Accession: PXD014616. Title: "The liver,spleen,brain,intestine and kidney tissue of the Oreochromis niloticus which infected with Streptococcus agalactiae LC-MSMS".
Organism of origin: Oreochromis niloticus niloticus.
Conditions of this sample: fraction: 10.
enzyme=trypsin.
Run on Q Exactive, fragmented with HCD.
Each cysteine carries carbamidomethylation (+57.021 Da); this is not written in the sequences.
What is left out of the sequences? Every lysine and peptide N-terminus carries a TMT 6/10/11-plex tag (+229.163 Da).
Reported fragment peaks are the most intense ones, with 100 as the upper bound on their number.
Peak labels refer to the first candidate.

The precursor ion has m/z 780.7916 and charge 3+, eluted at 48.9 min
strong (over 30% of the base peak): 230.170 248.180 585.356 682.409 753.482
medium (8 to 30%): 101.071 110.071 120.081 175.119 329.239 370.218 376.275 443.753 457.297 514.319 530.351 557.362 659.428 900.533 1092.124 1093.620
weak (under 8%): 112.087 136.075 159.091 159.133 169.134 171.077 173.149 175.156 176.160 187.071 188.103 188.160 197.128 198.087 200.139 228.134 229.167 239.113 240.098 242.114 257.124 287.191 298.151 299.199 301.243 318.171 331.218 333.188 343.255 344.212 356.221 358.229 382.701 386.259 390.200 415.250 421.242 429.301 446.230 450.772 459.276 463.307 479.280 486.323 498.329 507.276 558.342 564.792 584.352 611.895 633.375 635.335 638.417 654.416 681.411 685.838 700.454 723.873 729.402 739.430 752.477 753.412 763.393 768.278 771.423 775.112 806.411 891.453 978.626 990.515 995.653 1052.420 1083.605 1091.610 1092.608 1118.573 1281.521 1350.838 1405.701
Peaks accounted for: 230.170 is whole tag, 376.275 is y1, 530.351 is y3, 101.071 is imm(Q), 891.453 is b6, 136.075 is imm(Y), 635.335 is b4, 995.653 is y7, 507.276 is b3, 763.393 is b5, 287.191 is b1, 775.112 is precursor-NH3^3, 990.515 is b7, 1118.573 is b8, 1350.838 is y10, 344.212 is b2, 498.329 is y7^2, 479.280 is a3, 978.626 is y7-NH3, 611.895 is y9^2, 112.087 is imm(R-NH3)
Hits:
  GGYQQQVQLNPVIRPGK (high, 90%)
Molecular formula: C99[13C]8H176N28[15N]2O28; Theoretical neutral mass: 2339.3479 Da; Precursor error: +2.1 ppm; Protein's organism: Oreochromis niloticus